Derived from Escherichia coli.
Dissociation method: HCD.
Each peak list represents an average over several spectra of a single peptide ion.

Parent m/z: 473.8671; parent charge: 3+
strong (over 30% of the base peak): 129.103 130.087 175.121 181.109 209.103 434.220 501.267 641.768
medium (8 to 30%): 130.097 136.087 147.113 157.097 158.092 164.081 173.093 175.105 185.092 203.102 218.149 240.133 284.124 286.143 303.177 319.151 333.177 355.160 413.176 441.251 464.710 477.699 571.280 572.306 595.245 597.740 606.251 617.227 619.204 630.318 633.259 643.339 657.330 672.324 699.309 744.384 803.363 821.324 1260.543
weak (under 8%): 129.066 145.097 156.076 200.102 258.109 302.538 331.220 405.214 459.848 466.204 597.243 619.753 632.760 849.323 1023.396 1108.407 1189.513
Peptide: HAQEEMTHMQR + a sodium ion in place of a proton (+21.982 Da) (site open)
Confidence: 98%
From protein: Bacterial non-heme ferritin (ftnA, P0A998) | Residues: 46-56 | Protein's organism: Escherichia coli
Interpreted peaks:
y1: 175.121
y2: 303.177
y3: 434.220
y4: 571.280
y4^2: 286.143
y5: 672.324
y6: 803.363
y9^2: 606.251
y10^2: 641.768
b2: 209.103
b5: 617.227
b7: 849.323
y1-NH3: 158.092
y9-H2O^2: 597.243
y9-NH3^2: 597.740
y10-H2O^2: 632.760
y10-NH3^2: 633.259
b3-H2O: 319.151
a2: 181.109
a7: 821.324
AQ internal: 200.102